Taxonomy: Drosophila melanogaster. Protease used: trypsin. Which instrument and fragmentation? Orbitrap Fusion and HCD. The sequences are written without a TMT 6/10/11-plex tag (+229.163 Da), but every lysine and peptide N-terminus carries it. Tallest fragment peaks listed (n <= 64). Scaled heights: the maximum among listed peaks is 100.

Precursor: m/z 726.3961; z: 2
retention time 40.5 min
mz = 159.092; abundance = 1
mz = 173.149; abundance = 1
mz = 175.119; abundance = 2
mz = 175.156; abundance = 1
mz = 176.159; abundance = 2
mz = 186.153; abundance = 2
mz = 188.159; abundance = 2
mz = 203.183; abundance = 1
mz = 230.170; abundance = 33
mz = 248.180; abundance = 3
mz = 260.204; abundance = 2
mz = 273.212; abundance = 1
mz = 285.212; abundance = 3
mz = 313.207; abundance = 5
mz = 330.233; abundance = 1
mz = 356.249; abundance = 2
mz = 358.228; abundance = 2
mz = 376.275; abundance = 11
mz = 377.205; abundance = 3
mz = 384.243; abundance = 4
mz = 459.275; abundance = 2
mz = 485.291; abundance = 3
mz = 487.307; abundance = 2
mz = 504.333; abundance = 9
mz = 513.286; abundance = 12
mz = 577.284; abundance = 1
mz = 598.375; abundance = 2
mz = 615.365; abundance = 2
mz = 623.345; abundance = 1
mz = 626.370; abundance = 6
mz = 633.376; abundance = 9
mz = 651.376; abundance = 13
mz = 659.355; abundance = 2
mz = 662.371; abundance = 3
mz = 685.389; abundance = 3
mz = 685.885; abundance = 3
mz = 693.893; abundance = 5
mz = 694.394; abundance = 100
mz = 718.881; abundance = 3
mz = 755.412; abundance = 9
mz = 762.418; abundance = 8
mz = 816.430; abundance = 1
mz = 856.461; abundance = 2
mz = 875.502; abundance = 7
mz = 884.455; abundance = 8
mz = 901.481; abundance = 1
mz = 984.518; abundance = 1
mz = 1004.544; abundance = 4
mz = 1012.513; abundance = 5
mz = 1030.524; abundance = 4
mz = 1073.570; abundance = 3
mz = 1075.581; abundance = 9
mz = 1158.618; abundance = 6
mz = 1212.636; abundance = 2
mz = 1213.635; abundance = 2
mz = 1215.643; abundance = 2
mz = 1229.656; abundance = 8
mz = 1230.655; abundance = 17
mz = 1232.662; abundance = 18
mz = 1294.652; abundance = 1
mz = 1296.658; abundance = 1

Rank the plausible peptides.
1. M(+15.99)AELEEQK - very strong, 99%

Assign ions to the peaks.
694.394 precursor-CH4SO^2+, 230.170 intact tag, 513.286 b3-CH4SO, 376.275 y1, 1075.581 y7, 755.412 b5-CH4SO, 633.376 y3, 504.333 y2, 884.455 b6-CH4SO, 762.418 y4, 875.502 y5, 626.370 b4-CH4SO, 1012.513 b7-CH4SO, 1004.544 y6, 384.243 b2-CH4SO, 377.205 b1, 615.365 y3-H2O, 487.307 y2-NH3, 577.284 b3

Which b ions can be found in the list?
b1 and b3.

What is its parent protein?
Glycerol-3-phosphate dehydrogenase (Gpo1, Q7K569), residues 699 to 706.

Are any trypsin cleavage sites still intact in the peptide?
No missed cleavages.